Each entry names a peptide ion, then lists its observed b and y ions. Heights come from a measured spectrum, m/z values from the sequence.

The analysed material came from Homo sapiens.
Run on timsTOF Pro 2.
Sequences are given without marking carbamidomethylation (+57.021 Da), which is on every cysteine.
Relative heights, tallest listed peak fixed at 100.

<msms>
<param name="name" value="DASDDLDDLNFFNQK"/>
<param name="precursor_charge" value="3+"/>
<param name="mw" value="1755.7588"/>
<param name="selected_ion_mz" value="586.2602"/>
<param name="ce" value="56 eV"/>
<mz>187.071 274.103 275.171 389.130 389.214 399.201 504.157 536.283 617.241 683.351 732.268 797.394 847.295 910.478 960.379 1025.505 1140.532</mz>
<abundance>65 14 15 42 100 8 42 80 7 72 14 50 34 41 15 25 6</abundance>
<label>"b2" "b3" "y2" "b4" "y3" "y6++" "b5" "y4" "b6" "y5" "b7" "y6" "b8" "y7" "b9" "y8" "y9"</label>
</msms>

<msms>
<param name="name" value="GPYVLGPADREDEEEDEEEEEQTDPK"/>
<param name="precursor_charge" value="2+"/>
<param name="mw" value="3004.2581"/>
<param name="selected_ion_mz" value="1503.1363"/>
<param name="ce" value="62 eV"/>
<mz>318.145 417.213 460.240 530.297 588.299 717.341 846.384 870.436 975.427 1104.469 1233.512 1270.606 1772.761</mz>
<abundance>100 30 81 83 45 84 42 62 91 58 61 14 30</abundance>
<label>"b3" "b4" "y4" "b5" "y5" "y6" "y7" "b9" "y8" "y9" "y10" "b12" "b16"</label>
</msms>

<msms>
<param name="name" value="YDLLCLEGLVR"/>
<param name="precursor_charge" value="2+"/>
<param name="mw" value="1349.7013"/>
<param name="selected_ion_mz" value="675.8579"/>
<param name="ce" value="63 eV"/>
<mz>175.119 274.187 279.098 387.271 392.182 444.293 573.336 686.420 846.450 959.534 964.444 1072.618 1187.645</mz>
<abundance>22 21 100 22 32 73 38 43 99 87 15 17 19</abundance>
<label>"y1" "y2" "b2" "y3" "b3" "y4" "y5" "y6" "y7" "y8" "b8" "y9" "y10"</label>
</msms>